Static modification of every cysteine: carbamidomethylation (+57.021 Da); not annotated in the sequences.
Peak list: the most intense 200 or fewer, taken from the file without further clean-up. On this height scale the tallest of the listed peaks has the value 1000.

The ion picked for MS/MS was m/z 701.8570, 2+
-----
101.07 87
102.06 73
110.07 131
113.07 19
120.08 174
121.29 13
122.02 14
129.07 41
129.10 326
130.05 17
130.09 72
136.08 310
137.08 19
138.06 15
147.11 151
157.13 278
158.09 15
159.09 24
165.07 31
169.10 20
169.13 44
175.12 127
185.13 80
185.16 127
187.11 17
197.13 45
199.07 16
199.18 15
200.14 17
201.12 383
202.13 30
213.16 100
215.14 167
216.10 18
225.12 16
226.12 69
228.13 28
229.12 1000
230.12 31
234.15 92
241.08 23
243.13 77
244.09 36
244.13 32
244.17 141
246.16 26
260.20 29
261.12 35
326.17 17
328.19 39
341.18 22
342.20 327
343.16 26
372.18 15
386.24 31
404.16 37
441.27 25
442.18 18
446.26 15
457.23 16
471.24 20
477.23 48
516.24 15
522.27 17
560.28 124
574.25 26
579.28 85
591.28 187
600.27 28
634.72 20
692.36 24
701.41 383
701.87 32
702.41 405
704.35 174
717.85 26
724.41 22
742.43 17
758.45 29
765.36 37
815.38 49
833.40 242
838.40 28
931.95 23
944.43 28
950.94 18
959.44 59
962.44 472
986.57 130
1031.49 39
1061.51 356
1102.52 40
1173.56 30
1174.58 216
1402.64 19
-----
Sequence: VEIVEEINNESK, probability 99%
Modified residues: none; Formula: C59H99N15O24; Monoisotopic mass: 1401.6987 Da; Precursor error: +0.5 ppm; Bonds covered: 9 of 11; Protein match: RNA polymerase II-associated protein 3 (30J2.25, Q585V5); Residues: 291-302
Labelled peaks: 102.06 (imm E) | 129.10 (y1-H2O+) | 130.09 (y1-NH3+) | 147.11 (y1+) | 185.16 (internal-IV-CO) | 200.14 (internal-IN-CO) | 201.12 (a2+) | 202.13 (a2+ 13C) | 213.16 (internal-IV) | 215.14 (internal-EI-CO) | 216.10 (internal-NE-CO) | 225.12 (internal-EI-H2O) | 228.13 (internal-IN) | 229.12 (b2+) | 234.15 (y2+) | 243.13 (internal-EI) | 244.09 (internal-NE) | 342.20 (b3+) | 372.18 (internal-EEI) | 441.27 (b4+) | 477.23 (y4+) | 574.25 (y5-NH3+) | 579.28 (y10-NH3++) | 591.28 (y5+) | 704.35 (y6+) | 815.38 (y7-H2O+) | 833.40 (y7+) | 944.43 (y8-H2O+) | 962.44 (y8+) | 1061.51 (y9+)

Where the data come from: The sample derives from Trypanosoma brucei. Sample conditions: material: cells; time: bloodstream form. The proteins were cleaved with trypsin. Tandem mass spectra were obtained on Q Exactive. Multiply charged fragments may be listed at their singly charged m/z, since the data were charge-deconvoluted.